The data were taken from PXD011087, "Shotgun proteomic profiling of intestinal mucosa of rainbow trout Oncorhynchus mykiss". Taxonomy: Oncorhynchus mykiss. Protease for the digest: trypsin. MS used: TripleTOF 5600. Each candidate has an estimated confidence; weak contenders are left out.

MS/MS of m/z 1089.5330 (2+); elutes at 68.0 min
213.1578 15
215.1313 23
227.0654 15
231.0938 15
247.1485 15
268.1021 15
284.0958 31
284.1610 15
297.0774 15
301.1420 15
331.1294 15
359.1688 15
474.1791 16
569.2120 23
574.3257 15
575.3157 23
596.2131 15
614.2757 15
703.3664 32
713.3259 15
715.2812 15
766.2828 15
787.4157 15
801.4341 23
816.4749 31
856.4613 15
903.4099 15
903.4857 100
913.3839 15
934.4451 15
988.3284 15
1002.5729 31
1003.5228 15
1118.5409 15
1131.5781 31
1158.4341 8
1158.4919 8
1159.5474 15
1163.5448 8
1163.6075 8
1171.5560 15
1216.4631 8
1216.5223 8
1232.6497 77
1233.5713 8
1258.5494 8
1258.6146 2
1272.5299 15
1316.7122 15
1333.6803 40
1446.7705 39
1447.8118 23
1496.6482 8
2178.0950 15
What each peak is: y8 903.4857 | y11 1232.6497 | y12 1333.6803 | y13 1446.7705 | y6 703.3664 | y10 1131.5781 | internal NTD 331.1294 | y5 574.3257 | b6-NH3 715.2812 | b10-H2O 1158.4919 | b11-NH3 1258.5494
Match: WNTDNTLTTEVSIEDQLAK
Conf.: fairly high, 90%
Elemental formula: C93H148N24O36 | Theoretical neutral mass: 2177.0488 Da | Error: +1.2 ppm | Matched intensity: 36% | Order not fixed by the main ion series: W1-T6, E10-V11, S12-I13, D15-K19